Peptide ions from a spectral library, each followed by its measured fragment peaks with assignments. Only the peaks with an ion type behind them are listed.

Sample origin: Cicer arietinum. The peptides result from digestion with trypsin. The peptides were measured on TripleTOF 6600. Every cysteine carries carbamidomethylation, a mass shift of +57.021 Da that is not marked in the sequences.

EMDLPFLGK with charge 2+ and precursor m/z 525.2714
102.054	4	a1
120.079	3	F immonium
129.101	3	y1-H2O
147.114	6	y1
204.134	23	y2
217.135	16	int. PF-CO
233.095	24	a2
243.081	17	b2-H2O
245.129	25	int. PF
281.174	6	y5^2
317.220	24	y3
358.110	22	b3-H2O
358.212	12	int. LPF
376.119	3	b3
464.286	14	y4
471.191	3	b4-H2O
561.340	100	y5
568.246	2	b5-H2O
674.420	11	y6
715.317	3	b6-H2O
771.427	2	y7-H2O
789.453	38	y7
920.490	5	y8
Confidence in the match: 99%

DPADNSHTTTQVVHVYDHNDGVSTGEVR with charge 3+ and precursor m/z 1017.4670
110.072	38	H immonium
175.119	19	y1
185.093	22	a2
213.088	8	b2
257.163	11	y2-NH3
266.112	8	b3-H2O
274.192	26	y2
284.125	8	b3
381.146	5	b4-H2O
399.151	16	b4
400.196	5	int. HVY
513.196	8	b5
561.291	11	y5
622.261	22	int. PADNSH
634.276	11	b12^2
648.334	35	y6
737.294	14	b7
752.353	11	b14^2
774.362	14	y14^2
804.421	100	y8
838.330	14	b8
842.888	19	y15^2
919.439	30	y9
939.380	11	b9
1011.800	16	precursor-NH3^3
1033.495	49	y10
1152.551	11	y11-H2O
1153.521	14	y11-NH3
1168.496	11	b11
1170.555	70	y11
1226.064	11	y22^2
1267.567	11	b12
1285.573	30	y12
1366.628	27	b13
1384.161	8	y25^2
1430.624	11	y13-H2O
1448.646	81	y13
1503.680	11	b14
1547.713	30	y14
2935.359	24	y27
Confidence in the match: 99%

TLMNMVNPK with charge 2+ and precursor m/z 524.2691
104.054	10	M immonium
129.103	10	y1-H2O
187.145	85	a2
215.141	31	b2
244.168	10	y2
377.131	14	int. MNM
457.281	17	y4
588.316	7	y5
702.365	37	y6
816.386	7	y7-NH3
833.405	100	y7
Confidence in the match: 99%

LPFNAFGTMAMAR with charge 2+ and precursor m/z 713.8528
183.152	28	a2
359.173	33	int. PFN
448.232	11	y4
579.274	11	y5
657.311	17	y12^2
680.320	11	y6
737.341	61	y7
884.414	100	y8
955.440	39	y9
1052.465	11	y10-NH3
1069.483	44	y10
1181.531	5	b11
1199.524	7	y11-NH3
1216.566	61	y11
1313.636	11	y12
1426.698	17	precursor
Confidence in the match: 99%

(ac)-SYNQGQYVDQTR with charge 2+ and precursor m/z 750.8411
278.115	22	int. YN
404.225	55	y3
518.186	22	b4-NH3
519.256	67	y4
618.325	33	y5
781.390	88	y6
966.464	100	y8
1077.501	44	y9-NH3
1094.526	9	y9
Confidence in the match: 99%

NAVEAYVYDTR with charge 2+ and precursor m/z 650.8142
158.092	36	a2
173.094	15	int. EA-CO
175.122	4	y1
186.087	44	b2
201.089	20	int. EA
201.125	9	int. VE-CO
229.119	14	int. VE
257.159	7	a3
259.140	6	y2-NH3
267.144	6	b3-H2O
268.130	11	b3-NH3
276.167	61	y2
282.147	6	int. AVE-H2O
285.156	51	b3
300.155	11	int. AVE
414.198	4	b4
485.236	11	b5
554.253	12	y4
653.324	14	y5
816.386	48	y6
887.423	64	y7
999.443	2	y8-NH3
1016.466	100	y8
1115.529	38	y9
Confidence in the match: 99%